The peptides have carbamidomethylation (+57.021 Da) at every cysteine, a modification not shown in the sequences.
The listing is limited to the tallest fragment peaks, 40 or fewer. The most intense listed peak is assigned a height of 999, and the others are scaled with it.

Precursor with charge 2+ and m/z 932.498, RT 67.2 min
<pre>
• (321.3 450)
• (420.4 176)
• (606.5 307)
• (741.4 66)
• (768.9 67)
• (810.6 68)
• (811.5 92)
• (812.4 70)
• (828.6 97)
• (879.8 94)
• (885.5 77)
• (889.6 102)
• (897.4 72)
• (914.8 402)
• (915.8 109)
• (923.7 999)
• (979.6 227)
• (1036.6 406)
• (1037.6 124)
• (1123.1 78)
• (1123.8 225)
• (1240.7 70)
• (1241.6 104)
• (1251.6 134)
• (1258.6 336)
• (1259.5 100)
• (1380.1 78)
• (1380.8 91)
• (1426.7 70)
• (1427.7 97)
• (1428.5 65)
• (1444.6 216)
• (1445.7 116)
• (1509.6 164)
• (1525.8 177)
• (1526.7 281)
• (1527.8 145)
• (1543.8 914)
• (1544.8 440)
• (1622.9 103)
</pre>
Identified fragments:
321.3 → y3
420.4 → y4
606.5 → y5
741.4 → b6
810.6 → b7-H2O
811.5 → b7-NH3
828.6 → b7
885.5 → b8
923.7 → prec-H2O 2+
979.6 → y8
1036.6 → y9
1037.6 → y9 13C
1123.8 → y10
1240.7 → b11-H2O
1241.6 → b11-NH3
1251.6 → y11
1258.6 → b11
1259.5 → b11 13C
1380.8 → y12
1426.7 → b12-H2O
1427.7 → b12-NH3
1428.5 → b12-NH3 13C
1444.6 → b12
1445.7 → b12 13C
1509.6 → y13
1525.8 → b13-H2O
1526.7 → b13-NH3
1527.8 → b13-NH3 13C
1543.8 → b13
1544.8 → b13 13C
1622.9 → y14
Sequences that fit:
  QIIEEQSGPYIWVPAK(+6) - 99%
Modified residues: a heavy SILAC label on K16 | Elemental formula: C81[13C]6H132N20O25 | Matched intensity: 87% | Source protein: Disks large homolog 1 (Dlg1, Q811D0) | Location: 887-902 | Organism: Mus musculus

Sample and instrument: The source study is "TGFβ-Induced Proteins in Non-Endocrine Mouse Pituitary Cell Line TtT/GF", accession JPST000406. The material is from Mus musculus. Conditions of this sample: strain: TtT/GF; material: cultured cells; silac mix: vehicle (light) and SB431542 TGFβ receptor I inhibitor (heavy); fraction: fraction 4. The peptides result from digestion with trypsin. Instrument: LTQ Orbitrap. Fragment tolerance: 0.5 m/z.